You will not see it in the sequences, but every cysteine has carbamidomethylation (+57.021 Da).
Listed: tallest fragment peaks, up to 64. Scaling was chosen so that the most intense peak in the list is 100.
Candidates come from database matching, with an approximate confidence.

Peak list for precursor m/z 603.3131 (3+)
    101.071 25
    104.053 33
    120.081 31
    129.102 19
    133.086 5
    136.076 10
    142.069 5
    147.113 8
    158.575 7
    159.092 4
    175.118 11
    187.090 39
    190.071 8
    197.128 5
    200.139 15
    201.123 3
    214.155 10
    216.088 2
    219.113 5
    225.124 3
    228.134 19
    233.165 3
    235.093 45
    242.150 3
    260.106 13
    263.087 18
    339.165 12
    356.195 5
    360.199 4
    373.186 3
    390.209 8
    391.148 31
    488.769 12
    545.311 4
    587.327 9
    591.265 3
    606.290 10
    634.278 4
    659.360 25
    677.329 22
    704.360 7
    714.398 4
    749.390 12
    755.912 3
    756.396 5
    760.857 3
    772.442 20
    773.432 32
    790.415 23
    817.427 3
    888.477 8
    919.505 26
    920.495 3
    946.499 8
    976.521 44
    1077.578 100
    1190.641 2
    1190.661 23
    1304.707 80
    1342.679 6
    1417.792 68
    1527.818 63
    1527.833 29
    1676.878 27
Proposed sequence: MMQINLTGFLNGKNAR (confidence 99%)
Modified residues: none
Chemical formula: C77H130N24O22S2
Backbone bonds with an ion: 13 of 15
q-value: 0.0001
Protein: Serine/arginine repetitive matrix protein 1 (SRRM1, Q8IYB3)
Order not fixed by the main ion series: G12-K13, N14-A15
Annotation:
- 101.071: Q immonium
- 104.053: M immonium
- 120.081: F immonium
- 175.118: y1+
- 200.139: int(IN-CO)
- 214.155: int(QI-CO)
- 228.134: int(IN)
- 235.093: a2+
- 242.150: int(QI)
- 260.106: int(MQ)
- 263.087: b2+
- 360.199: y3+
- 391.148: b3+
- 488.769: y9++
- 545.311: y5+
- 587.327: y11-NH3++
- 659.360: y6+
- 772.442: y7+
- 773.432: y14++
- 817.427: b15++
- 919.505: y8+
- 976.521: y9+
- 1077.578: y10+
- 1190.661: y11+
- 1304.707: y12+
- 1417.792: y13+
- 1527.833: y14-H2O+
- 1676.878: y15+

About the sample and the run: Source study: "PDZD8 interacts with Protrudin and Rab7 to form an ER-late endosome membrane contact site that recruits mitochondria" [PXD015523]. The sample was obtained from Homo sapiens. Experimental condition: strain: HCT116; material: cells; treatment: DSP crosslinking; extract: immunoprecipitation, on-bead tryptic digest. The peptides result from digestion with trypsin. Spectrometer: Q Exactive Plus. Fragment peaks have been charge-reduced to 1+ wherever their charge could be determined.